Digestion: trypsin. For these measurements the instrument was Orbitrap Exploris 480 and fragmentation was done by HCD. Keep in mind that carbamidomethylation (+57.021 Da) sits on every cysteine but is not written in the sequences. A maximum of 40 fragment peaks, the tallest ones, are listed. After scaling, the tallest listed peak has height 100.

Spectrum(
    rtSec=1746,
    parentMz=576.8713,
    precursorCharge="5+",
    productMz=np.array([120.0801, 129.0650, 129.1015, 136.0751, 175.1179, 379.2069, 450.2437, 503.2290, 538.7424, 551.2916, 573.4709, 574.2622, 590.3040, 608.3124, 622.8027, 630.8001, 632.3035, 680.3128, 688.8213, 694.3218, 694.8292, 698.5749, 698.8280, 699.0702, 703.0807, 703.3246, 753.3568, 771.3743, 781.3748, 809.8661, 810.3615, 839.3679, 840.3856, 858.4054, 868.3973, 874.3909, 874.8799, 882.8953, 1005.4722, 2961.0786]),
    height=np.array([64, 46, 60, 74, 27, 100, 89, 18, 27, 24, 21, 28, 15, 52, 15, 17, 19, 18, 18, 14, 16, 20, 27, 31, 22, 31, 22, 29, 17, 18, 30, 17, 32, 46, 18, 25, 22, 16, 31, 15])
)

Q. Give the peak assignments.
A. 175.1179 [y1], 379.2069 [y3], 450.2437 [y4], 551.2916 [y5], 608.3124 [y6], 771.3743 [y7], 858.4054 [y8], 1005.4722 [y9], 129.0650 [b2], 538.7424 [b11 2+], 574.2622 [b12 2+], 630.8001 [b13 2+], 694.8292 [b14 2+], 809.8661 [b16 2+], 590.3040 [y6-H2O], 753.3568 [y7-H2O], 622.8027 [y11-H2O 2+], 680.3128 [y12-H2O 2+], 120.0801 [imm(F)], 136.0751 [imm(Y)], 810.3615 [b16 2+ iso1]

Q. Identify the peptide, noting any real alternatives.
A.
1. AGNTTHSGNVHAIQDDEKFSYGTAGFR [near certain, 99%]

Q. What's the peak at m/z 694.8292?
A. The m/z 694.8292 peak is b14 2+, meaning the first 14 residues (AGNTTHSGNVHAIQ), charge 2+.

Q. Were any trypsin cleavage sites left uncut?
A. Missed after K18; count 1.